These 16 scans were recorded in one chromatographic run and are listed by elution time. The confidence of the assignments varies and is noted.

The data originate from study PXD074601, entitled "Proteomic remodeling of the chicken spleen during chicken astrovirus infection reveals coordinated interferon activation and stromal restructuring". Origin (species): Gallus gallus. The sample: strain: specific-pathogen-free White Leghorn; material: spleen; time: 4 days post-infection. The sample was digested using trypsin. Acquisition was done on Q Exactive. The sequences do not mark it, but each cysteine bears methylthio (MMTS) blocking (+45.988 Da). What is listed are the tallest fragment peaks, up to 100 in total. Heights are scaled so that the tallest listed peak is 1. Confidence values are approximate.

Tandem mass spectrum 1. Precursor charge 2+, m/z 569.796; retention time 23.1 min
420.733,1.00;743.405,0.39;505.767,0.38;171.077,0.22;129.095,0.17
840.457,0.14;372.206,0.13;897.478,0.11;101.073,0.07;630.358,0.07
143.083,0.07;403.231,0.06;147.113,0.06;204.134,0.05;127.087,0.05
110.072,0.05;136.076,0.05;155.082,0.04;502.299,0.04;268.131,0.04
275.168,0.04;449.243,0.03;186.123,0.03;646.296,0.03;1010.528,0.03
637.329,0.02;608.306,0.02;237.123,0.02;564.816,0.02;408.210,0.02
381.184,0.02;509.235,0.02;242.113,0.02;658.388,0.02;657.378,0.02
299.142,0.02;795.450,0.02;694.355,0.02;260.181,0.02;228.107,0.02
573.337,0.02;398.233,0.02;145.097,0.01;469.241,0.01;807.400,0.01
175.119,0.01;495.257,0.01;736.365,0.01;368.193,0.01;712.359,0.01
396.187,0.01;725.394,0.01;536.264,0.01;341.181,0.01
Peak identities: 147.113 is y1 | 204.134 is y2 | 275.168 is y3 | 403.231 is y5 | 502.299 is y6 | 573.337 is y7 | 630.358 is y8 | 743.405 is y9 | 372.206 is y9^2+ | 840.457 is y10 | 420.733 is y10^2+ | 897.478 is y11 | 449.243 is y11^2+ | 1010.528 is y12 | 505.767 is y12^2+ | 242.113 is b3 | 396.187 is b5 | 509.235 is b6 | 736.365 is b9 | 186.123 is y2-H2O | 368.193 is a5 | 127.087 is int. GP-CO | 143.083 is int. AA | 155.082 is int. GP | 171.077 is int. P[Oxidation]G | 268.131 is int. P[Oxidation]GP | 341.181 is int. P[Oxidation]GAV | 469.241 is int. P[Oxidation]GAVGA | 495.257 is int. PP[Oxidation]GAVG
Sequence: GAP[Oxidation]GPP[Oxidation]GAVGAAGK (90%)

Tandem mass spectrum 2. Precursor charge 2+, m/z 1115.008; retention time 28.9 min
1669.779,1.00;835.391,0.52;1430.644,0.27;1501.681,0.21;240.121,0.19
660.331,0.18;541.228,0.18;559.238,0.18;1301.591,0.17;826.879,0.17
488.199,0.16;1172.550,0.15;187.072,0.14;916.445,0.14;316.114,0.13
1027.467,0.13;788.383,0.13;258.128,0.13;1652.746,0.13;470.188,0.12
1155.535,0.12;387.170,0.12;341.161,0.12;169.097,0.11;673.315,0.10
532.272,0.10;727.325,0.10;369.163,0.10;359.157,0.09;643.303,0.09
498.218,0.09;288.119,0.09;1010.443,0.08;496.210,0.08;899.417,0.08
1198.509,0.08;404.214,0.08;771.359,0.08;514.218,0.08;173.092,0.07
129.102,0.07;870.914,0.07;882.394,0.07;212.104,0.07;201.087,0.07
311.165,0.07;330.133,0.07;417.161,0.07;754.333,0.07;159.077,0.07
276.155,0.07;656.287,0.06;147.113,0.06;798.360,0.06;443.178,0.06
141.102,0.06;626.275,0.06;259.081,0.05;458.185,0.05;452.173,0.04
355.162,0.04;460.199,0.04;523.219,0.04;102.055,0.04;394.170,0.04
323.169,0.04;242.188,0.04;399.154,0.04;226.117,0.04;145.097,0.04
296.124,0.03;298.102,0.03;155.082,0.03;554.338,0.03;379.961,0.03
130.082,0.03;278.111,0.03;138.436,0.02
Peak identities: 147.113 is y1 | 276.155 is y2 | 404.214 is y3 | 532.272 is y4 | 660.331 is y5 | 788.383 is y6 | 916.445 is y7 | 1172.550 is y9 | 1301.591 is y10 | 1430.644 is y11 | 1501.681 is y12 | 1669.779 is y14 | 835.391 is y14^2+ | 870.914 is y15^2+ | 173.092 is b2 | 359.157 is b4 | 488.199 is b5 | 559.238 is b6 | 656.287 is b7 | 727.325 is b8 | 798.360 is b9 | 129.102 is y1-H2O | 643.303 is y5-NH3 | 771.359 is y6-NH3 | 899.417 is y7-NH3 | 1027.467 is y8-NH3 | 1155.535 is y9-NH3 | 1652.746 is y14-NH3 | 826.879 is y14-NH3^2+ | 155.082 is b2-H2O | 212.104 is b3-H2O | 470.188 is b5-H2O | 541.228 is b6-H2O | 145.097 is a2 | 141.102 is int. AP-CO | 159.077 is int. TG | 169.097 is int. AP | 187.072 is int. GE | 201.087 is int. EA | 288.119 is int. TGE | 298.102 is int. GEE-H2O | 316.114 is int. GEE | 417.161 is int. TGEE | 458.185 is int. AEEQ | 498.218 is int. PAAEE | 626.275 is int. PAAEEQ | 102.055 is E immonium
Sequence: ATGEEAPAAEEQQQQQQQEK via the M+1 peak (99%)

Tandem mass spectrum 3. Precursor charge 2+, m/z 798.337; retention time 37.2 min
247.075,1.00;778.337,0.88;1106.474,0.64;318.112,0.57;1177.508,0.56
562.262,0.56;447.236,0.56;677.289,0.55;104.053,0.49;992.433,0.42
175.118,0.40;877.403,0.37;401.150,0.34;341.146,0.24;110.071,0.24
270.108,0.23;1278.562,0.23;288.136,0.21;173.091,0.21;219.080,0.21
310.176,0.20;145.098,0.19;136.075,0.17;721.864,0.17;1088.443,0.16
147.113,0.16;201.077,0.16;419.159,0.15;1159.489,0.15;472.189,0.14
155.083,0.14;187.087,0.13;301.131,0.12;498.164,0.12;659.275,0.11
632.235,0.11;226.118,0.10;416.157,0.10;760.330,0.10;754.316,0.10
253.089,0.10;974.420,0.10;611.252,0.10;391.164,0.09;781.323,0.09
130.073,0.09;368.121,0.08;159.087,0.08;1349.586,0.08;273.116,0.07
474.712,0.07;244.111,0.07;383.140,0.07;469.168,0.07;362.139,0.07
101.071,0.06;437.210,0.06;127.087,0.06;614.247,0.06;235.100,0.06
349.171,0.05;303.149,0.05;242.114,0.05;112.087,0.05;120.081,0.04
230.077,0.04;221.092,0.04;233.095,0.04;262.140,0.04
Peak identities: 147.113 is y1 | 310.176 is y2 | 447.236 is y3 | 562.262 is y4 | 677.289 is y5 | 778.337 is y6 | 877.403 is y7 | 992.433 is y8 | 1106.474 is y9 | 1177.508 is y10 | 1278.562 is y11 | 1349.586 is y12 | 247.075 is b2 | 318.112 is b3 | 419.159 is b4 | 659.275 is y5-H2O | 760.330 is y6-H2O | 974.420 is y8-H2O | 401.150 is b4-H2O | 472.189 is b5-H2O | 219.080 is a2 | 391.164 is a4 | 145.098 is int. AT-CO | 155.083 is int. AT-H2O | 173.091 is int. AT | 230.077 is int. ND | 301.131 is int. HY | 368.121 is int. N[Deamidated]DH | 416.157 is int. DHY | 469.168 is int. TN[Deamidated]DH | 104.053 is M immonium | 110.071 is H immonium | 136.075 is Y immonium
Sequence: MDATANDVTN[Deamidated]DHYK (99%)

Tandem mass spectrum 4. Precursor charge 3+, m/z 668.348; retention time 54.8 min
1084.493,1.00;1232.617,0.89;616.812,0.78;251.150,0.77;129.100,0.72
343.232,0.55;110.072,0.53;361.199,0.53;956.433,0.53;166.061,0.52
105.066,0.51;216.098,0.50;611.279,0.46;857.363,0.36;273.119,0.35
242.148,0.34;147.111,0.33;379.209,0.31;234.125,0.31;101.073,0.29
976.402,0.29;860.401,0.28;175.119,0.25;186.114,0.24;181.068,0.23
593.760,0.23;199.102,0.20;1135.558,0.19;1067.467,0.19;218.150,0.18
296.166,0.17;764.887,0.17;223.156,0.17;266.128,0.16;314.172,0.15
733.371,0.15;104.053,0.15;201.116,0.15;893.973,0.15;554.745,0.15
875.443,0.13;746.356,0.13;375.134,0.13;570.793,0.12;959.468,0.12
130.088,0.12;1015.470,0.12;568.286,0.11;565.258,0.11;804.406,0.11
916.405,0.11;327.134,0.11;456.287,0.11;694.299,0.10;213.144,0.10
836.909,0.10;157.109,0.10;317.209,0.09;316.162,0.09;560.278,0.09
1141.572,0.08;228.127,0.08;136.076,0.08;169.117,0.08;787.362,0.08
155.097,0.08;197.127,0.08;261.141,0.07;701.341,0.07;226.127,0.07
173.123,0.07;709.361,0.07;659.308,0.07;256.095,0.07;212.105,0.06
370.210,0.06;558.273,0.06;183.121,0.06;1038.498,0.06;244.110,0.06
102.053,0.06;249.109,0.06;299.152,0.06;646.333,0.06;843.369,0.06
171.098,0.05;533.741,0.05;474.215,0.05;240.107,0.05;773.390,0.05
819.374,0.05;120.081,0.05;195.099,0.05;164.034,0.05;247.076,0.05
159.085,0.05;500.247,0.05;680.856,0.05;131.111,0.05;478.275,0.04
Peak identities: 147.111 is y1 | 218.150 is y2 | 646.333 is y6 | 733.371 is y7 | 804.406 is y8 | 875.443 is y9 | 1038.498 is y10 | 1135.558 is y11 | 568.286 is y11^2+ | 1232.617 is y12 | 616.812 is y12^2+ | 680.856 is y13^2+ | 709.361 is y14^2+ | 773.390 is y15^2+ | 893.973 is y18^2+ | 216.098 is b2 | 273.119 is b3 | 130.088 is y1-NH3 | 558.273 is y5-NH3 | 764.887 is y15-NH3^2+ | 256.095 is b3-NH3 | 327.134 is b4-NH3 | 242.148 is int. GAI | 500.247 is int. PPYAA | 102.053 is E immonium | 136.076 is Y immonium
Sequence: SQGAIQGKPPYAASAEEVAK via the M+1 peak (99%)

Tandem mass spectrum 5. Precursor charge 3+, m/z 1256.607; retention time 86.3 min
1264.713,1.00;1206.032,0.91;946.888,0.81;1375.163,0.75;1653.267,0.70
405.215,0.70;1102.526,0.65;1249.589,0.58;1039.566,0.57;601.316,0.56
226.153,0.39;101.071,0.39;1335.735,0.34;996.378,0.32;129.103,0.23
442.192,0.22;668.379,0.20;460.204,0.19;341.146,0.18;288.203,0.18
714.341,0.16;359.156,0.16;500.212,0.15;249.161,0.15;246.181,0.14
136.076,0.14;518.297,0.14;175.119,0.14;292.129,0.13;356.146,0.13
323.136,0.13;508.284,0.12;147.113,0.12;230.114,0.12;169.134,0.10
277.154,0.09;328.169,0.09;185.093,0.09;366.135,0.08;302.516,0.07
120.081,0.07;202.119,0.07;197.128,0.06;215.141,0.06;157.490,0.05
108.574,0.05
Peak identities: 147.113 is y1 | 246.181 is y2 | 601.316 is y5 | 1039.566 is y9 | 1264.713 is y11 | 668.379 is y12^2+ | 1375.163 is y24^2+ | 359.156 is b3 | 460.204 is b4 | 129.103 is y1-H2O | 341.146 is b3-H2O | 442.192 is b4-H2O | 1249.589 is precursor-H2O^3+ | 328.169 is int. PVM | 356.146 is int. EPE | 101.071 is Q immonium
Sequence: ETQTPVMTQPKEDEEEEDDVVAPKPLVEPEEVK via the M+3 peak (90%)

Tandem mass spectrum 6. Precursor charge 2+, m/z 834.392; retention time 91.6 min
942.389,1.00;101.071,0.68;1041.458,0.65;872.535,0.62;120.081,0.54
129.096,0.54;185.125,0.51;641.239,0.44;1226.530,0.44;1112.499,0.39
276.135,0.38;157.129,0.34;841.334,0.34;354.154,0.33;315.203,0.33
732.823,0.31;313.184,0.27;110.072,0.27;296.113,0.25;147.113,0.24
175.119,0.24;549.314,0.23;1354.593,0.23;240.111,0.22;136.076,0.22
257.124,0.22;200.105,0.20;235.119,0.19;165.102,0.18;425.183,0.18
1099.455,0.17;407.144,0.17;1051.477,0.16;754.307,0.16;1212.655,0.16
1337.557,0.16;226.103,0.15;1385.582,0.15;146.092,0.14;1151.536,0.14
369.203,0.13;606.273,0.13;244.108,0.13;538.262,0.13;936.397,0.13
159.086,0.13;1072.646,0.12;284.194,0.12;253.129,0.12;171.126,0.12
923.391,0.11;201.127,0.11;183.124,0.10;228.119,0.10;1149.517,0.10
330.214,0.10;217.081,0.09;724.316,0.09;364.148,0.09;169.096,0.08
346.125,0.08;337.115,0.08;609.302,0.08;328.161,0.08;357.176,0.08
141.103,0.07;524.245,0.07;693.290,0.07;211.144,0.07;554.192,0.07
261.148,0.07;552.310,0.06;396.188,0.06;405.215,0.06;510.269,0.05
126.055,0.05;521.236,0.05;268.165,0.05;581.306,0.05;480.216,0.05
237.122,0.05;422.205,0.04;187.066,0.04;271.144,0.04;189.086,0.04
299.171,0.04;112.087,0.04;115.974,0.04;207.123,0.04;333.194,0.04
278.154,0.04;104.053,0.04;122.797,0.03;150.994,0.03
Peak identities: 147.113 is y1 | 296.113 is y2 | 554.192 is y4 | 641.239 is y5 | 754.307 is y6 | 841.334 is y7 | 942.389 is y8 | 1041.458 is y9 | 521.236 is y9^2+ | 1112.499 is y10 | 1226.530 is y11 | 1354.593 is y12 | 185.125 is b2 | 313.184 is b3 | 407.144 is y3-H2O | 1337.557 is y12-NH3 | 732.823 is y13-H2O^2+ | 538.262 is b5-NH3 | 609.302 is b6-NH3 | 328.161 is int. AQQ | 346.125 is int. SEE | 101.071 is Q immonium
Sequence: LAQQNAVTSLSEECK via the M+1 peak (99%)

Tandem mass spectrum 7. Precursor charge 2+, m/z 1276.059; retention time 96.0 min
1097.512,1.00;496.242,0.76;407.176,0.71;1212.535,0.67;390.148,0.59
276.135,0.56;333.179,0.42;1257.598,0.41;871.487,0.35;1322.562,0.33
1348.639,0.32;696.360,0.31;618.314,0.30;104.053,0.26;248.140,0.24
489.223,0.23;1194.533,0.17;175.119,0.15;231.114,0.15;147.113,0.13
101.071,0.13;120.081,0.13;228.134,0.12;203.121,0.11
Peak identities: 147.113 is y1 | 333.179 is y3 | 496.242 is y4 | 696.360 is y6 | 1097.512 is y11 | 1212.535 is y12 | 276.135 is b2 | 407.176 is b3 | 1194.533 is y12-H2O | 390.148 is b3-NH3 | 489.223 is b4-NH3 | 1322.562 is b12-NH3 | 101.071 is a1 | 248.140 is a2 | 228.134 is int. VQ | 104.053 is M immonium | 120.081 is F immonium
Sequence: QFMVQGGDFSNQN[Deamidated]GTGGESIYGEK (85%)

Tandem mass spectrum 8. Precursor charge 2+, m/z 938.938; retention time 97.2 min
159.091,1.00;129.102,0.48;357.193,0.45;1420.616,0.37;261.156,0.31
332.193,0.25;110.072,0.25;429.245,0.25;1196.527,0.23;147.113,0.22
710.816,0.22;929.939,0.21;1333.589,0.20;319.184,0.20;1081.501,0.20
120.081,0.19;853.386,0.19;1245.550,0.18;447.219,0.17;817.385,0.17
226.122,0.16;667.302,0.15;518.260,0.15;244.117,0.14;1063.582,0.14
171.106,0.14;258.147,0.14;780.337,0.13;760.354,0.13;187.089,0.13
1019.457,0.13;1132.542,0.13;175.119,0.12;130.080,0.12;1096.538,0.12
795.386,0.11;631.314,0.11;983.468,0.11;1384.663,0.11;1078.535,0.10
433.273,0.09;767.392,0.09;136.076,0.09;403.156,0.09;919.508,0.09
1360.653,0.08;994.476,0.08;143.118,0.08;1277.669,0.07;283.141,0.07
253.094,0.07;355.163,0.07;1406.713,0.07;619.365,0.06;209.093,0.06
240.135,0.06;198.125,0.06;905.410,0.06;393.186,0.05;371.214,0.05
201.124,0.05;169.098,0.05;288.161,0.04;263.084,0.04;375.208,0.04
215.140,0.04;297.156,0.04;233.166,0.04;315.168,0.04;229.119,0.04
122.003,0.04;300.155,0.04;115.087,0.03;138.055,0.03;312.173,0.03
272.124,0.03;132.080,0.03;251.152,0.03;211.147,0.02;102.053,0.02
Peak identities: 147.113 is y1 | 261.156 is y2 | 332.193 is y3 | 447.219 is y4 | 518.260 is y5 | 780.337 is y7 | 994.476 is y9 | 1081.501 is y10 | 1196.527 is y11 | 1333.589 is y12 | 667.302 is y12^2+ | 1420.616 is y13 | 710.816 is y13^2+ | 760.354 is y14^2+ | 853.386 is y15^2+ | 357.193 is b3 | 795.386 is b7 | 983.468 is b9 | 1096.538 is b10 | 1245.550 is b11 | 129.102 is y1-H2O | 315.168 is y3-NH3 | 1078.535 is b10-H2O | 143.118 is a2 | 929.939 is precursor-NH3^2+ | 215.140 is int. TL | 253.094 is int. HD | 300.155 is int. LAD | 110.072 is H immonium | 159.091 is W immonium
Sequence: VAWVSHDSTLCLADANK via the M+1 peak (99%)

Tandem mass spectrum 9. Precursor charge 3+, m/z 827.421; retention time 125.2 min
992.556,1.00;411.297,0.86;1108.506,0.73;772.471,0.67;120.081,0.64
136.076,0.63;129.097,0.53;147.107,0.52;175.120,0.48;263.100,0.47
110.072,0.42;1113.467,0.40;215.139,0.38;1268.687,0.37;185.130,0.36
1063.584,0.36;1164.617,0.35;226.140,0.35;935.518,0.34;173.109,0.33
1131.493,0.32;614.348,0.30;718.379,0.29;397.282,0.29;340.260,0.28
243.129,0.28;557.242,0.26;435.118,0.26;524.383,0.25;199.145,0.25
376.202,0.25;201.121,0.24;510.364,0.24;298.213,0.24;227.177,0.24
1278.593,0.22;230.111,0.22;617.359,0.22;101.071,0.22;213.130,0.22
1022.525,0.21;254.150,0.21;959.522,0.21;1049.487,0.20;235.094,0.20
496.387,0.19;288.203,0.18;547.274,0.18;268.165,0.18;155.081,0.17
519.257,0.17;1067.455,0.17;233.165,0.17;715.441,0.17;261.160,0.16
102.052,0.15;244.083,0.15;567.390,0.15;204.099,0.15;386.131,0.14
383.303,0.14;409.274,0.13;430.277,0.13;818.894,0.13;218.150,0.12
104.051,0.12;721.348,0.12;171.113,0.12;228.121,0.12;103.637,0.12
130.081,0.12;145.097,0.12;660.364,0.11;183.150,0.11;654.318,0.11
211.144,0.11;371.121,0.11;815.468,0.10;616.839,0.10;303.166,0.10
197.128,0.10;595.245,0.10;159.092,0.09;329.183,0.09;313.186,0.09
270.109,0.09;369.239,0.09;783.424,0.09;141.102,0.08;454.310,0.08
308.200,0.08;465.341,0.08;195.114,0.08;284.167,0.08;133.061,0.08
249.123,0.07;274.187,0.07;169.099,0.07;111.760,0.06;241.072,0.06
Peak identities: 175.120 is y1 | 274.187 is y2 | 430.277 is y4 | 715.441 is y7 | 772.471 is y8 | 935.518 is y9 | 992.556 is y10 | 1063.584 is y11 | 1164.617 is y12 | 1131.493 is b11 | 155.081 is b2-H2O | 268.165 is b3-H2O | 1113.467 is b11-H2O | 557.242 is b11-H2O^2+ | 145.097 is a2 | 230.111 is int. TAG | 329.183 is int. GSLA | 110.072 is H immonium | 136.076 is Y immonium
Sequence: ATLLSHCNTGSLATAGYGTALGVVR via the M+1 peak (90%)

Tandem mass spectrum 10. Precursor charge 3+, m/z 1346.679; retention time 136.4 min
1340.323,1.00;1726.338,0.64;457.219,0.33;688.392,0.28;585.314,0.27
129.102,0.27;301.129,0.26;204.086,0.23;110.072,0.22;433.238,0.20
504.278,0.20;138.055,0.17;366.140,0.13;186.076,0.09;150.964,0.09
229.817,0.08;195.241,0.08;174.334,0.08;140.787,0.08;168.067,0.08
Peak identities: 433.238 is y4 | 504.278 is y5 | 688.392 is y7 | 301.129 is b2 | 457.219 is b4 | 585.314 is b5 | 129.102 is y1-H2O | 110.072 is H immonium
Sequence: HYGVKPHDIFEANDLFENTNHTQVQSTLIALASQAK via the M+1 peak (55%)

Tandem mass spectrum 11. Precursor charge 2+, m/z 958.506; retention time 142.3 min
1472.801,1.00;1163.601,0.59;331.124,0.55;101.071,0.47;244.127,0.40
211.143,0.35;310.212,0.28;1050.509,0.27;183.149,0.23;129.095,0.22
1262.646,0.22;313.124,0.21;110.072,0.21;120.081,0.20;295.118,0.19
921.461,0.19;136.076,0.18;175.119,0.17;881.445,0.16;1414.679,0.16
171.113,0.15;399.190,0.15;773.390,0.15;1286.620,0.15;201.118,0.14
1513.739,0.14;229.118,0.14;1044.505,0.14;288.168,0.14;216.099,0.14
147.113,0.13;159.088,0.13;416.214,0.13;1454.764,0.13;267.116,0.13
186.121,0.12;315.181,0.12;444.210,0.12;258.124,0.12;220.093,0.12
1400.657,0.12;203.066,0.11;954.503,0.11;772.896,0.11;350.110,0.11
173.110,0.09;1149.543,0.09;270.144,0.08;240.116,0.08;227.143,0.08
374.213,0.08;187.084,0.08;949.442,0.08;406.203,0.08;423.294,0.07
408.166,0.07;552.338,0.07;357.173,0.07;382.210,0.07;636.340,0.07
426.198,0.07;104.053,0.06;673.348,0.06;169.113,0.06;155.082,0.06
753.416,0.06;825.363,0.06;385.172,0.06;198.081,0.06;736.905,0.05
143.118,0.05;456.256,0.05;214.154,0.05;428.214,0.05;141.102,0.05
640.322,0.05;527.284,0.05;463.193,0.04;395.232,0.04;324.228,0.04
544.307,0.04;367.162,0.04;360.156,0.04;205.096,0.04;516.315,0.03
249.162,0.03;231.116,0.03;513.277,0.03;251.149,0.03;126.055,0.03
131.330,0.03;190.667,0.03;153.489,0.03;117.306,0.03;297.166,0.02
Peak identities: 147.113 is y1 | 544.307 is y5 | 673.348 is y6 | 921.461 is y8 | 1050.509 is y9 | 1163.601 is y10 | 1262.646 is y11 | 1472.801 is y13 | 736.905 is y13^2+ | 203.066 is b2 | 331.124 is b3 | 444.210 is b4 | 753.416 is b7 | 227.143 is y2-NH3 | 527.284 is y5-NH3 | 1454.764 is y13-H2O | 426.198 is b4-H2O | 636.340 is b6-H2O | 416.214 is a4 | 270.144 is int. TAP | 310.212 is int. PLV | 324.228 is int. LPL | 423.294 is int. LPLV | 552.338 is int. PLVIE | 101.071 is Q immonium | 120.081 is F immonium
Sequence: SN[Deamidated]QLPLVIEFTEQTAPK (98%)

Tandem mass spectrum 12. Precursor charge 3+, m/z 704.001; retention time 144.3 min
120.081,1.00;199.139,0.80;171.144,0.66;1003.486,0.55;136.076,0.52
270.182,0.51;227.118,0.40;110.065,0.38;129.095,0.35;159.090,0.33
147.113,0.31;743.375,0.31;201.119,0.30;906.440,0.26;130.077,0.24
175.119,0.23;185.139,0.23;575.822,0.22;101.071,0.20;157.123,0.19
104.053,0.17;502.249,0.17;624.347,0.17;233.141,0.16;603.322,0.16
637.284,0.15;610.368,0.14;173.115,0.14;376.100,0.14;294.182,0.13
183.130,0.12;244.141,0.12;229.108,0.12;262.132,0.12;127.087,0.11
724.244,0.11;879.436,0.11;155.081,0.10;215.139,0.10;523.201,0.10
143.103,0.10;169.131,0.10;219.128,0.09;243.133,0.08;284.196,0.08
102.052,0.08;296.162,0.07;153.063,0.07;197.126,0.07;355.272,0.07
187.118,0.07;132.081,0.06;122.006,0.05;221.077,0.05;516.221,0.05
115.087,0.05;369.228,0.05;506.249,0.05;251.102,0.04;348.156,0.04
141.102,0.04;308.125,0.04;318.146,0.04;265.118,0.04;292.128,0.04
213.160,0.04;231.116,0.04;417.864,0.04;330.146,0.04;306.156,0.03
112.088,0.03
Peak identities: 147.113 is y1 | 294.182 is y2 | 743.375 is y6 | 906.440 is y7 | 1003.486 is y8 | 502.249 is y8^2+ | 270.182 is b3 | 284.196 is int. VAL | 318.146 is int. PYG | 330.146 is int. SPY-H2O | 348.156 is int. SPY | 376.100 is int. PEC | 724.244 is int. PECFNS | 101.071 is Q immonium | 120.081 is F immonium | 136.076 is Y immonium
Sequence: VVALPECFNSPYGTQYFK via the M+1 peak (75%)

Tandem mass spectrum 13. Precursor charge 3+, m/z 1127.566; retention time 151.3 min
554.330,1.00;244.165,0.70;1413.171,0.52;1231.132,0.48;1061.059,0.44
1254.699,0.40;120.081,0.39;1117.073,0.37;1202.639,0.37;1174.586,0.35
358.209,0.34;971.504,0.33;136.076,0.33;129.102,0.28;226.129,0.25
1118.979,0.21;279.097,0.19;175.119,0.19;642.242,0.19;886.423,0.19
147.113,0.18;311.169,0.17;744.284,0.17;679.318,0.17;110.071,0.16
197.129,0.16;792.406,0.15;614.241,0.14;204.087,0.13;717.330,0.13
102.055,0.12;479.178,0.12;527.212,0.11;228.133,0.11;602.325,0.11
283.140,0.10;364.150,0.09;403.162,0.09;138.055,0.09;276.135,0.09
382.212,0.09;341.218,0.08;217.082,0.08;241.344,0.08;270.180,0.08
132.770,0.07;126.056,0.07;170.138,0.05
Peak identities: 147.113 is y1 | 244.165 is y2 | 358.209 is y3 | 554.330 is y5 | 971.504 is y17^2+ | 1174.586 is y20^2+ | 1231.132 is y21^2+ | 279.097 is b2 | 642.242 is b5 | 1413.171 is b23^2+ | 129.102 is y1-H2O | 614.241 is a5 | 197.129 is int. PV | 217.082 is int. DT | 311.169 is int. PVN | 364.150 is int. TDF | 479.178 is int. DTDF | 527.212 is int. TDFY | 120.081 is F immonium | 136.076 is Y immonium
Sequence: YDTDFYILDKYPLAVRPFYTMPDPVNPK via the M+2 peak (90%)

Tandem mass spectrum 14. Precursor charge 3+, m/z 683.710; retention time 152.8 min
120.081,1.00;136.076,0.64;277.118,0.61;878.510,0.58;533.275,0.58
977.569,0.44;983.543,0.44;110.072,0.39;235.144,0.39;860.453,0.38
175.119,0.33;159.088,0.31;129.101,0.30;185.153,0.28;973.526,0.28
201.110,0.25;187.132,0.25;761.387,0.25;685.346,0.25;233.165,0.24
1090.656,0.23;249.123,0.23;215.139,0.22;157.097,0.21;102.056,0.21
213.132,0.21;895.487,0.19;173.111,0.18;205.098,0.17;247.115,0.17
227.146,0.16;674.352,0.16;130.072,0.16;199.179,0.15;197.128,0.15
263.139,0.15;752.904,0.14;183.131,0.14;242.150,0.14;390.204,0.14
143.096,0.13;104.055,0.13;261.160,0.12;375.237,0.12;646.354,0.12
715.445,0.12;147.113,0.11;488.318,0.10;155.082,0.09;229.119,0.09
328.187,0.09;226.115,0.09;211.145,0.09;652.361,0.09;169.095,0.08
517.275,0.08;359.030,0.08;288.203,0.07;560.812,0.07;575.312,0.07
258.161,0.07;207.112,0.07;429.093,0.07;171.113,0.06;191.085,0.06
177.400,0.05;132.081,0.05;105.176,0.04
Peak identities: 147.113 is y1 | 533.275 is y5 | 646.354 is y6 | 761.387 is y7 | 860.453 is y8 | 261.160 is b2 | 129.101 is y1-H2O | 233.165 is a2 | 328.187 is int. LVD | 104.055 is M immonium | 120.081 is F immonium
Sequence: IFSSNVVNLTLVDLPGMTK via the M+1 peak (90%)

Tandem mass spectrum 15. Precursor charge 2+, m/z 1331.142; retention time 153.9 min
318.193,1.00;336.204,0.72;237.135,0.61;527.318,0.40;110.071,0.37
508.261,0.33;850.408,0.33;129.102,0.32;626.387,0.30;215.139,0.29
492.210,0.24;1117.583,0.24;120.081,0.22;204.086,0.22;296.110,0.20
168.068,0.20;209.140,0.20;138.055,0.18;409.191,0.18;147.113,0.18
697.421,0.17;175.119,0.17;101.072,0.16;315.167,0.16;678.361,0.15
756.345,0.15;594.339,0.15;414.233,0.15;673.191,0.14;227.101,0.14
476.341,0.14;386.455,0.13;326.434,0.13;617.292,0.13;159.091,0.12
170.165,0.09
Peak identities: 147.113 is y1 | 296.110 is y2 | 409.191 is y3 | 508.261 is y4 | 678.361 is y6 | 850.408 is y8 | 237.135 is b2 | 336.204 is b3 | 756.345 is b13^2+ | 129.102 is y1-H2O | 318.193 is b3-H2O | 209.140 is a2 | 227.101 is int. PE | 101.072 is Q immonium | 110.071 is H immonium | 120.081 is F immonium
Sequence: HVVPM[Oxidation]NPETDDLFQAVGDGIVLCK via the M+2 peak (50%); alternatively HVVPMNP[Oxidation]ETDDLFQAVGDGIVLCK via the M+2 peak (20%); alternatively HVVP[Oxidation]MNPETDDLFQAVGDGIVLCK via the M+2 peak (20%)
Localization is not certain.

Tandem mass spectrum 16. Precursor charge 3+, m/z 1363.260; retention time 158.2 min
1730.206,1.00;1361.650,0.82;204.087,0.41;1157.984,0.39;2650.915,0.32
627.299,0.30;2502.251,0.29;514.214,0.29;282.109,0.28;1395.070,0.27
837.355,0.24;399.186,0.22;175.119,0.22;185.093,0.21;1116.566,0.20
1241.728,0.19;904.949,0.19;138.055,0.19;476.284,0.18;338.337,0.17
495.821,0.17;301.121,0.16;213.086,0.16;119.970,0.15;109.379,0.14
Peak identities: 175.119 is y1 | 837.355 is y7 | 213.086 is b2 | 399.186 is b4 | 514.214 is b5 | 627.299 is b6 | 282.109 is b3-H2O | 185.093 is a2
Sequence: DPSVDITQDLVDESEEERFDDMSSPGLELPSCELSR via the M+2 peak (30%); alternatively DPSVDITQ[Deamidated]DLVDESEEERFDDMSSPGLELPSCELSR via the M+1 peak (30%)
The 1 Da shift has two readings: isotope or deamidation.